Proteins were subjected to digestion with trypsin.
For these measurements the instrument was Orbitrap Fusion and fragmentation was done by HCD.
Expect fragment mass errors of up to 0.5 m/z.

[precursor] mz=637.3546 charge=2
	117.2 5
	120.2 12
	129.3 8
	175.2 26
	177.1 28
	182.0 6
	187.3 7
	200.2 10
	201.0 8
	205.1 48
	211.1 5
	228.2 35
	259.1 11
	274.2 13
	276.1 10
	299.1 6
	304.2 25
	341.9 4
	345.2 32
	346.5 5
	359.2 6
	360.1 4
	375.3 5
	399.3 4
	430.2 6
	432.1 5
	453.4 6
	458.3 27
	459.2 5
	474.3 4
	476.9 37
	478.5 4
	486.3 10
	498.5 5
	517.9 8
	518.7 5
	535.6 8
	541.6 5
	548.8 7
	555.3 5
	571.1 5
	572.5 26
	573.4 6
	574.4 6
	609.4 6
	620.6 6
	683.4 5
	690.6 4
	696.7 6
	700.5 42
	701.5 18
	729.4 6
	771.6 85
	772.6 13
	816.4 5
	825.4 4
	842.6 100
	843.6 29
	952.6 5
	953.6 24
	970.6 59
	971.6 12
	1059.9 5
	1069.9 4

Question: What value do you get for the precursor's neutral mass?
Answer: Neutral mass: 1272.695 Da; formula: (m/z − 1.00728) × 2.

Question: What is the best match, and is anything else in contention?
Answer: GFVQAAQNLAVR
Conf.: high

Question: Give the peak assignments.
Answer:
mz,ion
842.6,y8
771.6,y7
970.6,y9
205.1,b2
700.5,y6
345.2,y3
843.6,y8 isotope
177.1,a2
458.3,y4
175.2,y1
572.5,y5
304.2,b3
953.6,y9-NH3
701.5,y6 isotope
772.6,y7 isotope
274.2,y2
971.6,y9 isotope
120.2,F immonium
276.1,a3
486.3,b5-NH3
535.6,y10^2+
574.4,b6
573.4,y5 isotope
432.1,b4
459.2,y4 isotope
816.4,b8
683.4,y6-NH3
555.3,y5-NH3
825.4,y8-NH3